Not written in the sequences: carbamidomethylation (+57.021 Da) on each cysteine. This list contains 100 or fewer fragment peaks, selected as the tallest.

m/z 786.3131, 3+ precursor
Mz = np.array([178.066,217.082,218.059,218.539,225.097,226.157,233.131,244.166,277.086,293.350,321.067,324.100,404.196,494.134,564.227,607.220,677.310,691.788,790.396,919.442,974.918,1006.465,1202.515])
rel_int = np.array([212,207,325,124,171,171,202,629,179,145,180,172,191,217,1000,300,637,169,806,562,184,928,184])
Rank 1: GCEM(ox)ICYCNFSELLCCPK
Match probability: 99%
Mass error: +2.1 ppm
Share of listed intensity explained: 82%
From protein: Scrapie-responsive protein 1 (SCRG1, O75711)
Position in protein: 64-81
Protein's organism: Homo sapiens
Residues whose order the peaks leave open: G1-C2, E3-M4, C6-F10, P17-K18
Marked peaks: 564.227 -> y4 | 1006.465 -> y8 | 790.396 -> y6 | 677.310 -> y5 | 244.166 -> y2 | 919.442 -> y7 | 218.059 -> b2 | 607.220 -> b5 | 494.134 -> b4 | 217.082 -> internal-SE | 404.196 -> y3 | 321.067 -> internal-CC | 277.086 -> internal-EM(ox) | 324.100 -> internal-CY | 226.157 -> y2-H2O

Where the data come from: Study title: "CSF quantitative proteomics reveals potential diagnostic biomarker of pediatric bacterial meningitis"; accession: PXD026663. Source species: Homo sapiens. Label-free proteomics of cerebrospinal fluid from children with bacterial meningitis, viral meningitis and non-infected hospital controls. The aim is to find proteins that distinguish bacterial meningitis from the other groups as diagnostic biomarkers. Protease for the digest: trypsin. The measurements were made on Q Exactive. The peak lists were processed by MaxQuant, which moves fragments of known charge to their 1+ m/z.